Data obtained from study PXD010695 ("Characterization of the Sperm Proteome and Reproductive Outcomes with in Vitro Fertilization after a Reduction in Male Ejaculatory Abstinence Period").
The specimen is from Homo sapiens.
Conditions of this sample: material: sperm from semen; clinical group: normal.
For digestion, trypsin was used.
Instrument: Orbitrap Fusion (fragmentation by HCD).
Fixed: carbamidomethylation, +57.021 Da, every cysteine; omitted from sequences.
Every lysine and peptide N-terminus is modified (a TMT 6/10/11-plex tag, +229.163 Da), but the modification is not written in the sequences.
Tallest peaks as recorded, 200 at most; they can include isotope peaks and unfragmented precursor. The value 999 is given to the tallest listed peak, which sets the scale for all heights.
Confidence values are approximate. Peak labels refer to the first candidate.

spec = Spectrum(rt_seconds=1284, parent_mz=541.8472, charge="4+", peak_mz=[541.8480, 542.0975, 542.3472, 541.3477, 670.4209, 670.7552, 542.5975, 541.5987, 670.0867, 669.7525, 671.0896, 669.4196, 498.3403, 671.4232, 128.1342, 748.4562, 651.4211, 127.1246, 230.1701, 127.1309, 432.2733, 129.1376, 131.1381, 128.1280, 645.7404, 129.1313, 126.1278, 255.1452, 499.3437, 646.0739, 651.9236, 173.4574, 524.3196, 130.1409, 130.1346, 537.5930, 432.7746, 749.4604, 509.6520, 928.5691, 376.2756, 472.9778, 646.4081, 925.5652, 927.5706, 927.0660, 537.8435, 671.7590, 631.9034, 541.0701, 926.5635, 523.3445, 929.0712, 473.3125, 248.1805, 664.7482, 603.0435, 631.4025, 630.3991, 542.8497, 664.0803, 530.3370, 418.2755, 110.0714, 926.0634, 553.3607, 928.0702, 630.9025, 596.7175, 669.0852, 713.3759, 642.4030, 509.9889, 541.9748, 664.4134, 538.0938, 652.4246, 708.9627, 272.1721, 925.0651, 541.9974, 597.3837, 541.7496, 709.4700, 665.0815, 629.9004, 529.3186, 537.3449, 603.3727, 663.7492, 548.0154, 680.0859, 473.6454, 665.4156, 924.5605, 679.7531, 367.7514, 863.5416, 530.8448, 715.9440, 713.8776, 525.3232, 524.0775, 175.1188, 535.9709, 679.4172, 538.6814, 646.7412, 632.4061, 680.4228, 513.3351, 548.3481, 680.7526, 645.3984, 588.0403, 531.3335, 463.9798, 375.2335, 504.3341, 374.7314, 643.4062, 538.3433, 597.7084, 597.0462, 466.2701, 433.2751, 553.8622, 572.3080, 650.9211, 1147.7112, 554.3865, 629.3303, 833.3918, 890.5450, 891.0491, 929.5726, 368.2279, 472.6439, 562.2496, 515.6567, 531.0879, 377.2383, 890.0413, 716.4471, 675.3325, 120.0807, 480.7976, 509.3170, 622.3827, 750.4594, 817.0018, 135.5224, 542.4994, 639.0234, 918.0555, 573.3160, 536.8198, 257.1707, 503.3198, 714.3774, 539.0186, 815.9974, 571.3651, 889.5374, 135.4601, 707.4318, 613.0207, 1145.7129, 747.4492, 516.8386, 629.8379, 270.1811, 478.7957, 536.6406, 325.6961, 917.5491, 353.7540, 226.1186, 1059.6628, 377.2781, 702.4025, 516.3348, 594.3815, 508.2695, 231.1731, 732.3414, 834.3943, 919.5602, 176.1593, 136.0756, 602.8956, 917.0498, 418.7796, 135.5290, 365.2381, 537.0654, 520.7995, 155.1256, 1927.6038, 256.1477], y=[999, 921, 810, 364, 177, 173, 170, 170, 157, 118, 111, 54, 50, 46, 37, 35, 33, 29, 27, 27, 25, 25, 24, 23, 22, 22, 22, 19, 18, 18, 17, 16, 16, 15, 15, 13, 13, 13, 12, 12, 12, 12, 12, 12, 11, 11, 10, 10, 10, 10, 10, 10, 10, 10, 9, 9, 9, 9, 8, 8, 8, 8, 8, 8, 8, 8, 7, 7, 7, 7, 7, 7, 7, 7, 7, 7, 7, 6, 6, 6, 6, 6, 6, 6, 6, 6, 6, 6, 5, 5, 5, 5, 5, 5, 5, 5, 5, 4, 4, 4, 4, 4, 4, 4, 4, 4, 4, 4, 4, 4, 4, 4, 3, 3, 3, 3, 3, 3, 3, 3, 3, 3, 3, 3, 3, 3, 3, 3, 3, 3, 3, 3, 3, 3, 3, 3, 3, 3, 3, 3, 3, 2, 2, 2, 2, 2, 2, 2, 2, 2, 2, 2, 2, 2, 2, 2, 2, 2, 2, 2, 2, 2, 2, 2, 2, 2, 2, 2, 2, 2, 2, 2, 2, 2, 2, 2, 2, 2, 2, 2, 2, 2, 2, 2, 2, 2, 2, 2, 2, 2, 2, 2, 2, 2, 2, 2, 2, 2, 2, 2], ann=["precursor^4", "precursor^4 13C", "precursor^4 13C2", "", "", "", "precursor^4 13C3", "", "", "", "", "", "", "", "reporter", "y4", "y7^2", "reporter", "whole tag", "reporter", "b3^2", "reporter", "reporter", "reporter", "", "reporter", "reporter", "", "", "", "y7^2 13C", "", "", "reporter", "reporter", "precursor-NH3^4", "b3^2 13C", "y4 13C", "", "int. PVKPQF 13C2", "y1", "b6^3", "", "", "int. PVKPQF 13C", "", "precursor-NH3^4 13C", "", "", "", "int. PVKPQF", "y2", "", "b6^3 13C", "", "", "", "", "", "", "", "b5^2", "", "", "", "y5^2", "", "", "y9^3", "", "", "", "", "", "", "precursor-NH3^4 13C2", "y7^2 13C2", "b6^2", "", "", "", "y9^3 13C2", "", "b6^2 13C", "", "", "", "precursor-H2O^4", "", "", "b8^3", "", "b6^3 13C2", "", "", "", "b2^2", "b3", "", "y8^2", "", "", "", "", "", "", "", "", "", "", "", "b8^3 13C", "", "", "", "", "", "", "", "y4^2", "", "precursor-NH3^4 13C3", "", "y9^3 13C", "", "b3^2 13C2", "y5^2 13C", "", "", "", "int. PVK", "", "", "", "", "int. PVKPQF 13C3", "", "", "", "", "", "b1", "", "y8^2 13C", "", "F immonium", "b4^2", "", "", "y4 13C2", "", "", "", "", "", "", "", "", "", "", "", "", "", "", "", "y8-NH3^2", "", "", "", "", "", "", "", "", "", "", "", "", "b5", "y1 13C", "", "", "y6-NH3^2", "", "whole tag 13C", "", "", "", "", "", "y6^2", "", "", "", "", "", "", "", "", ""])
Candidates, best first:
  FKEPVKPQFK: 99%
Formula: C93[13C]16H174N18[15N]4O22
Theoretical neutral mass: 2163.3591 Da
Error: +0.3 ppm
Share of listed intensity explained: 63%
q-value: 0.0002
Protein: Cilia- and flagella-associated protein 47 (CFAP47, Q6ZTR5)
Residues: 76-85
Measured neutral mass: 2163.360 Da
Residues whose order the peaks leave open: P7-Q8